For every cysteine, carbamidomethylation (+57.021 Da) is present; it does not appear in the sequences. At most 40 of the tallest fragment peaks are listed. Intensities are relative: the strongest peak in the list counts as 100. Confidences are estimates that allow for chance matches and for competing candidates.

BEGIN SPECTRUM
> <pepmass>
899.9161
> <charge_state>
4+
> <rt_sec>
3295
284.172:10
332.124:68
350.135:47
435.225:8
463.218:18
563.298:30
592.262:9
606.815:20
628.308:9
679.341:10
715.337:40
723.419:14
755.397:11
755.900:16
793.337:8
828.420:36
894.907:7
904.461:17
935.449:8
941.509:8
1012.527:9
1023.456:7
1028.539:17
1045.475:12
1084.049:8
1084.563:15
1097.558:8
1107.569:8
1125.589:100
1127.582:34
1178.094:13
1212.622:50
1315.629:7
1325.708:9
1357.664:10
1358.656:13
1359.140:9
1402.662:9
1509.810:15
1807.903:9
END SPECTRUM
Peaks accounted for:
284.172,y2 +HK
628.308,y5 +NTE
715.337,y6 +S
828.420,y7 +L
941.509,y8 +I
1028.539,y9 +S
1125.589,y10 +P
563.298,y10(2+)
1212.622,y11 +S
606.815,y11(2+)
1325.708,y12 +I
1509.810,y14 +PS
755.397,y14(2+)
1807.903,y17 +PNS
904.461,y17(2+)
1084.049,y21(2+)
1127.582,y22(2+) +S
1178.094,y23(2+) +T
1315.629,y25(2+) +N(deam)C
1359.140,y26(2+) +S
1402.662,y27(2+) +S
935.449,y27(3+)
1045.475,y30(3+) +ENS
350.135,b3 +DSF
463.218,b4 +I
592.262,b5 +E
793.337,b7 +NS
1107.569,y10-H2O
332.124,b3-H2O
435.225,a4
755.900,y14(2+) M+1
Proposed peptides: {"DSFIENSSSN(deam)CTSGSSKPNSPSISPSILSNTEHK": "80%", "DSFIENSSSNCTSGSSKPNSPSISPSILSNTEHK as its M+1 isotope": "15%"}
From protein: Ataxin-2 (ATXN2, Q99700) | Protein's organism: Homo sapiens | Neutral mass: 3595.635 Da

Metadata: The sample was taken from Homo sapiens. Sample conditions: strain: U2OS; treatment: hydroxyurea; time: 2 h; extract: His10-SUMO-2 conjugate purification (denaturing). enzyme=trypsin. Fragmentation method: HCD.